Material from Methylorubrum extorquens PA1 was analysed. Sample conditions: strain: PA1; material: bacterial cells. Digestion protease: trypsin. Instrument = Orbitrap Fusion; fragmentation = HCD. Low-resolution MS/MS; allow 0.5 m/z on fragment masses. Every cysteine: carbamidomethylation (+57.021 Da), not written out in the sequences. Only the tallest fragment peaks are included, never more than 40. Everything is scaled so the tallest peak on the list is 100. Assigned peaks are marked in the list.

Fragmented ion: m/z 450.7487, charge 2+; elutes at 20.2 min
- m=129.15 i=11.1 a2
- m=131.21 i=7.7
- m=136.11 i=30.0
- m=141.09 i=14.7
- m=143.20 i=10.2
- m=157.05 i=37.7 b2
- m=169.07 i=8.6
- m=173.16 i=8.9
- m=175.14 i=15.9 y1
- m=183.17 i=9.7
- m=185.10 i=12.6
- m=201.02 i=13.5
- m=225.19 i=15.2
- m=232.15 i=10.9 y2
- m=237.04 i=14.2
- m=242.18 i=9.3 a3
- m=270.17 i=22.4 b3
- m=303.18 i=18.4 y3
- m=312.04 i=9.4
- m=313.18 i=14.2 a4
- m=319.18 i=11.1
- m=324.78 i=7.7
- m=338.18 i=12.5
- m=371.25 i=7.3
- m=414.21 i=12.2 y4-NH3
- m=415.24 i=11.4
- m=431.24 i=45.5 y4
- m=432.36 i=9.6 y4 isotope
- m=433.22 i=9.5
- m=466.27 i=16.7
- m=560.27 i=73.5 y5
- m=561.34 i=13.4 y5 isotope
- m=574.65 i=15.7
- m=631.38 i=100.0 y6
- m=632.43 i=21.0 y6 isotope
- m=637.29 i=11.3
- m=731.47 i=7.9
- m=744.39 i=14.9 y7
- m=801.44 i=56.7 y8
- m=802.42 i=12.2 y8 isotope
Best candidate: VGLAEQAGR
Confidence: firm, 99%
Alternatives: none
Elemental formula: C37H65N13O13
Precursor mass error: +0.4 ppm
Explained intensity: 65%
Measured neutral mass: 899.483 Da
Residues the ladder does not order: none